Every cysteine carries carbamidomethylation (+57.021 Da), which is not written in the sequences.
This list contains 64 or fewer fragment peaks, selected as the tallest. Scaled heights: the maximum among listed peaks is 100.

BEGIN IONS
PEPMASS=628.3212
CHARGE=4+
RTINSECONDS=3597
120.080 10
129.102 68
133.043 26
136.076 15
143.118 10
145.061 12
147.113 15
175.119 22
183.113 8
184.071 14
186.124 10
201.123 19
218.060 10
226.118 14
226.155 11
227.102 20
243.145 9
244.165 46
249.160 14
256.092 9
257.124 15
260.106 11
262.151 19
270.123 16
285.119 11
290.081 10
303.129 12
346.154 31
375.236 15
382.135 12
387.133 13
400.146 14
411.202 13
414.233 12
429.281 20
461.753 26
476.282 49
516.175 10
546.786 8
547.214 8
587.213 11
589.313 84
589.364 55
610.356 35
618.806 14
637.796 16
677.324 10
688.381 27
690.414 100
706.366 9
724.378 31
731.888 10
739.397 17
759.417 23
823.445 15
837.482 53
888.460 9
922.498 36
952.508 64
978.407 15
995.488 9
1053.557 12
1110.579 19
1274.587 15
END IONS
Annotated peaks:
ion	m/z
y(1) +K	147.113
y(2) +P	244.165
y(4) +GK	429.281
y(5) +C	589.313
y(6) +V	688.381
y(7) +A	759.417
y(8) +E	888.460
y(11) +PEC	1274.587
y(11)²⁺	637.796
b(3) +[Gln->pyro-Glu]-QWI	411.202
b(6) +NKA	724.378
b(7) +V	823.445
b(9) +GD	995.488
b(13)²⁺	731.888
y(1)-H2O	129.102
y(2)-H2O	226.155
b(6)-H2O	706.366
a(2)	270.123
int. CGK	346.154
int. PEC	387.133
int. GDKL	414.233
int. PECE	516.175
int. PECEA	587.213
immonium C(cam)	133.043
Match: [Gln->pyro-Glu]-QWINKAVGDKLPECEAVCGKPK
Certainty: 99%
Next best: none found
Calculated monoisotopic mass: 2509.2458 Da; Mass error: +4.0 ppm; Share of listed intensity explained: 39%; Backbone bonds with an ion: 13 of 21; Observed mass: 2509.256 Da; Order not shown by the fragments: Q1-I3, N4-A6, G8-D9, K10-L11, P12-E13, G19-K20

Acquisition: The biological source of the sample is Homo sapiens. Proteins were subjected to digestion with trypsin. Precursor fragmentation: HCD.